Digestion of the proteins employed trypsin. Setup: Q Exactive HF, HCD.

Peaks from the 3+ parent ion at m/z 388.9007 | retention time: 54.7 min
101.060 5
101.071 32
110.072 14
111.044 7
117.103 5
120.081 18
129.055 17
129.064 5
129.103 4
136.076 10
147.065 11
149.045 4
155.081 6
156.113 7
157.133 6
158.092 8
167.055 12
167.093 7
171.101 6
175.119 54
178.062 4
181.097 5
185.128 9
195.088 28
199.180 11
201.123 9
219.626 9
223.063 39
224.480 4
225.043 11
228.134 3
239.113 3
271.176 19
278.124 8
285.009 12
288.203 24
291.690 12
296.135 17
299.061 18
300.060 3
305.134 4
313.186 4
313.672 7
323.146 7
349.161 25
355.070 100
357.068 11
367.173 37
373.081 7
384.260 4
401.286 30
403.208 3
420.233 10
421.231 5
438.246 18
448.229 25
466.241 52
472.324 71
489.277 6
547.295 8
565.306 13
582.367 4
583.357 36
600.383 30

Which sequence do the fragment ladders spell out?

Precursor m/z 388.9007 at 3+ works out to 1163.680 Da neutral mass.

In the y series, reading runs from the C-terminus and begins at water plus a proton (19.018):
y1 175.119: +156.101 = R
y2 288.203: +113.084 = L/I
y3 401.286: +113.083 = L/I
y4 472.324: +71.038 = A
y5 600.383: +128.059 = Q
Final y -> MH+: 564.30 = residues not identified by this step

b fragments, read from the N-terminus, starting with one proton (1.007):
b2 195.088: +194.081 = possibly G + H (order not shown)
b3 296.135: +101.047 = T
b4 367.173: +71.038 = A
b5 466.241: +99.068 = V
b6 565.306: +99.065 = V

Reading, N- to C-terminus: {194.081}TAVVQALLR (unresolved stretches are given as masses). L is written for L/I.

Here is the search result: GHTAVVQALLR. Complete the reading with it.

GH accounts for the 194.081 gap (calc. 194.080).
Total: 1163.677 Da calculated, 1163.680 Da from the precursor.

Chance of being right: 0.99
Labelled peaks:
101.071	Q immonium
110.072	H immonium
157.133	internal-AL-28
158.092	y(1)-17
167.093	a(2)
175.119	y(1)
185.128	internal-AL
195.088	b(2)
228.134	internal-VQ
239.113	internal-HT
271.176	y(2)-17
278.124	b(3)-18
288.203	y(2)
296.135	b(3)
313.186	internal-QAL
349.161	b(4)-18
367.173	b(4)
384.260	y(3)-17
401.286	y(3)
438.246	a(5)
448.229	b(5)-18
466.241	b(5)
472.324	y(4)
547.295	b(6)-18
565.306	b(6)
583.357	y(5)-17
600.383	y(5)